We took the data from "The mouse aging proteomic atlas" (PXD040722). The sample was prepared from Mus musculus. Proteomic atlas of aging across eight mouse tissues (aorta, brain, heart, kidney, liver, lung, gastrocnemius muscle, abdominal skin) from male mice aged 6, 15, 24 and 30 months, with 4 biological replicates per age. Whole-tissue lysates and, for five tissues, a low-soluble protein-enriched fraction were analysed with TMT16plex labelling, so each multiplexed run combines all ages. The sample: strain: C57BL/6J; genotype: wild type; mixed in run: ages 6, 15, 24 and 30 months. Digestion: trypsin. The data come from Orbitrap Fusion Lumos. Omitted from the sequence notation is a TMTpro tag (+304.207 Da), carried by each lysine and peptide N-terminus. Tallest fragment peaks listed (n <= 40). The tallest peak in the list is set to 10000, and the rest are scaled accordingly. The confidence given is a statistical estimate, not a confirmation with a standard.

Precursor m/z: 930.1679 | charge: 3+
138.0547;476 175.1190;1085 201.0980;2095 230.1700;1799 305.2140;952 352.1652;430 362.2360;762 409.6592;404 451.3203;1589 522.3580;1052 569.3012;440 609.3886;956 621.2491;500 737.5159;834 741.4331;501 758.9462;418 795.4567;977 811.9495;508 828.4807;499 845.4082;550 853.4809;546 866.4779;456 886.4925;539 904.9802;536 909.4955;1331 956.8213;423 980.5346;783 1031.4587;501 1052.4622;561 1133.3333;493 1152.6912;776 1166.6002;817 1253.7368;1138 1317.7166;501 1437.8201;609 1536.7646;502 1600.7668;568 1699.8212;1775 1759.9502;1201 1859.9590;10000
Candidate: KAGGTETPSANGEAGGGESAK (prob. 99%)
Formula: C98[13C]21H197N27[15N]6O42 | Precursor mass error: -0.1 ppm | Intensity explained: 31% | Backbone bonds with an ion: 11 of 20 | Organism: Mus musculus | Neutral mass: 2787.482 Da | Residues the ladder does not order: A2-E6, P8-S9, A10-N11, G12-E13, G17-E18
Assignments: y1 at 451.32, y2 at 522.36, y3 at 609.39, y5 at 795.46, y7 at 909.50, y8 at 980.53, y10 at 1166.60, b1 at 737.52, b6 at 1152.69, b7 at 1253.74, b9 at 1437.82, b11 2+ at 811.95, b13 2+ at 904.98, intact tag at 305.21